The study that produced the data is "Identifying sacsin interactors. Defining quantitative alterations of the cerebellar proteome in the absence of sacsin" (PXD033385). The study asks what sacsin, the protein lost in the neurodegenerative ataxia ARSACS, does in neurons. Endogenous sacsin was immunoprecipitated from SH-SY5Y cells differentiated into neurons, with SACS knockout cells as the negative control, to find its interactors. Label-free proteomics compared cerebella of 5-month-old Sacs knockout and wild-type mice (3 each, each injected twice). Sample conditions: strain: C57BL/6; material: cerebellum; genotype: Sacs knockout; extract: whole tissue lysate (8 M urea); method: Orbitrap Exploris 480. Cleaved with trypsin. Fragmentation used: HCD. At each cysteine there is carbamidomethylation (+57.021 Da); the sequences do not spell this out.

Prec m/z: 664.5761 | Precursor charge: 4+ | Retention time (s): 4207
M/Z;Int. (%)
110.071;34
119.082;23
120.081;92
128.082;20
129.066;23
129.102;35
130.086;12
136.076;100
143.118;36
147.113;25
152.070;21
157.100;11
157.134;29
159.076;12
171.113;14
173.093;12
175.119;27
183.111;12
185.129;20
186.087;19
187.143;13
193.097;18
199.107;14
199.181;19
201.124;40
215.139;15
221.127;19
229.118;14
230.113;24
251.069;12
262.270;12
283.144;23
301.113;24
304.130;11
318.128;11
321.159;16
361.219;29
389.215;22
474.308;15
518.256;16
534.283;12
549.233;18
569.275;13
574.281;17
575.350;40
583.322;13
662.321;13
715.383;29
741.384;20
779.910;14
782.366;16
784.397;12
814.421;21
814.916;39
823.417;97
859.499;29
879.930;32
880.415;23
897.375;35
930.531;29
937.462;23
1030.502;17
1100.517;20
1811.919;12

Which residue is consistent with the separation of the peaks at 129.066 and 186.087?
For a gap of 57.021, the match is glycine (G), with residue mass 57.021.

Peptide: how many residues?
The peptide is 25 residues long.

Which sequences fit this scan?
GAGYTFGQDISETFNHANGLTLVSR, confident

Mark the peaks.
136.076 imm(Y), 823.417 y15^2, 120.081 imm(F), 201.124 internal IS, 575.350 y5, 814.916 y15-H2O^2+i, 143.118 internal GL-CO, 897.375 b9, 110.071 imm(H), 715.383 y13^2, 859.499 y8, 930.531 y9, 361.219 y3, 175.119 y1, 301.113 internal GQD, 129.066 b2, 814.421 y15-H2O^2, 186.087 b3, 215.139 internal LT, 474.308 y4, 171.113 internal GL, 779.910 y14^2, 229.118 internal DI, 187.143 internal LT-CO, 183.111 internal IS-H2O, 318.128 internal SET